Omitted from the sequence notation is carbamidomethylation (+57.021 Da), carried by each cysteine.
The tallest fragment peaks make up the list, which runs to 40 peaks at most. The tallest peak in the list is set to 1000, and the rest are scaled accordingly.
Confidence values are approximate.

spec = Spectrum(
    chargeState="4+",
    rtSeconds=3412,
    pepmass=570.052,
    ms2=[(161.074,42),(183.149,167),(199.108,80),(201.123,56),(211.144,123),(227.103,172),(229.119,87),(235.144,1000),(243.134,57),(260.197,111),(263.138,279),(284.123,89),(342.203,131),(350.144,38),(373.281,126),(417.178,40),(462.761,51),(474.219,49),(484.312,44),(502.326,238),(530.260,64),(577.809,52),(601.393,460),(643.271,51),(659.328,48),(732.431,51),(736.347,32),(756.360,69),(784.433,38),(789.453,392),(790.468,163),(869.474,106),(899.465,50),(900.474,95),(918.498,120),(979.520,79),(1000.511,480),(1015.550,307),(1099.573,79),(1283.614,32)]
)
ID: YVTDKEGKPIMPEGMVELIK
Conf.: 99%
Also possible: none close
Formula: C102H169N23O31S2
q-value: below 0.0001
Identified fragments:
260.197 → y2
373.281 → y3
502.326 → y4
601.393 → y5
732.431 → y6
789.453 → y7
918.498 → y8
1015.550 → y9
263.138 → b2
736.347 → b6
484.312 → y4-H2O
1000.511 → b9-H2O
235.144 → a2
183.149 → internal PI-CO
199.108 → internal PE-CO
201.123 → internal VT
211.144 → internal PI
227.103 → internal PE
229.119 → internal VE
243.134 → internal EL
284.123 → internal PEG
342.203 → internal VEL
417.178 → internal EGMV
474.219 → internal TDKE

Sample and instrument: Sample origin: Sordaria macrospora. Recorded for this sample: strain: R19027 (wild type); genotype: wild type; genome: PRJNA391581; material: mycelium; time: 7 days; medium: BMM liquid medium; method: trypsin digestion, pH 8. Proteins were cut into peptides with trypsin.